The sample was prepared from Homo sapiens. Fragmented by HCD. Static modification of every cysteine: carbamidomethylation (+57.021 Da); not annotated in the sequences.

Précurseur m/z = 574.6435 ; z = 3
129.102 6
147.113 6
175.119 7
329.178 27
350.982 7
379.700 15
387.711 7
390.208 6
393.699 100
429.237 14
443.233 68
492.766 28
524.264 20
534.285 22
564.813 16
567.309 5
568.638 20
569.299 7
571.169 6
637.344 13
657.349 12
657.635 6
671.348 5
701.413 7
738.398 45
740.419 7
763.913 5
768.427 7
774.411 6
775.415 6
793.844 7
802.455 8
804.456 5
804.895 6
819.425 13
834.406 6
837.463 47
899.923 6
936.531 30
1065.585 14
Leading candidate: RVYTHEVVTLWYR
Posterior probability: 0.99
Mods: none; Formula: C81H120N22O20; Calculated mass: 1720.9049 Da; Precursor error: +2.2 ppm; Share of listed intensity explained: 73%; Protein: Cyclin-dependent kinase 1 (CDK1, P06493); Taxon: Homo sapiens; Measured neutral mass: 1720.909 Da; Stretches of unproven order: R1-H5, W11-Y12
Annotated peaks: [(175.12, "y1"), (524.26, "y3"), (637.34, "y4"), (738.40, "y5"), (837.46, "y6"), (936.53, "y7"), (1065.59, "y8"), (657.35, "b5"), (329.18, "b5(2+)"), (393.70, "b6(2+)"), (443.23, "b7(2+)"), (492.77, "b8(2+)"), (774.41, "b12(2+)"), (534.29, "b9-H2O(2+)"), (568.64, "precursor-H2O(3+)"), (429.24, "internal EVVT")]